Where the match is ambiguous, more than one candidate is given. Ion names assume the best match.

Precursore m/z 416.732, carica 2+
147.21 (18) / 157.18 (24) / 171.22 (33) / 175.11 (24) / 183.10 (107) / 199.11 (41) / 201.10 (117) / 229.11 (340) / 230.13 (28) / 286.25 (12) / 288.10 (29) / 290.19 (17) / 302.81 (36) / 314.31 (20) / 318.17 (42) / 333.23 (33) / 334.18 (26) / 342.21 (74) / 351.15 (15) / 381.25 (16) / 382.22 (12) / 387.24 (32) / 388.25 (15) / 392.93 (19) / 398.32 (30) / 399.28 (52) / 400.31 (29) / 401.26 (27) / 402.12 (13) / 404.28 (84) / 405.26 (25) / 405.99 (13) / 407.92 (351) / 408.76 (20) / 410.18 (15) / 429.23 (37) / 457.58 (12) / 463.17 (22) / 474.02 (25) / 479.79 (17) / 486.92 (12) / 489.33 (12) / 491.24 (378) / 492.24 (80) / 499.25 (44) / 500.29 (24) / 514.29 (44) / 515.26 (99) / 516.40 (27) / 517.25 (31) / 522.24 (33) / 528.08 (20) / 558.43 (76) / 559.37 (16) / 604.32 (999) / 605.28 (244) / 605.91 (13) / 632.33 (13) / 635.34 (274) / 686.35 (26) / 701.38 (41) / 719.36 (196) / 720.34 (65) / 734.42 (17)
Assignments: y2 +WK (333.23) | y3 +A (404.28) | y4 +S (491.24) | y5 +I (604.32) | y6 +D (719.36) | b2 +LD (229.11) | b3 +I (342.21) | b4 +S (429.23) | b5 +A (500.29) | b6 +W (686.35) | y3-NH3 (387.24) | y6-H2O (701.38) | a2 (201.10) | p-H2O²⁺ (407.92) | y3 13C (405.26) | y4 13C (492.24) | y5 13C (605.28) | y6 13C (720.34)
Proposed peptide: LDISAWK (99%)
Modified residues: none
Theoretical neutral mass: 831.4491 Da
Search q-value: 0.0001
Precursor neutral mass: 831.449 Da

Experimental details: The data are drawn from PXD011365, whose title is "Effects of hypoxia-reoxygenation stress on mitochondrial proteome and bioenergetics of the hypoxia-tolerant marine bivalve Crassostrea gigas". Organism(s): Magallana gigas. Experimental condition: material: gill mitochondria; extract: phosphoprotein-enriched mitochondrial proteins. Digestion: trypsin. MS2 resolution: low (0.5 m/z tolerance).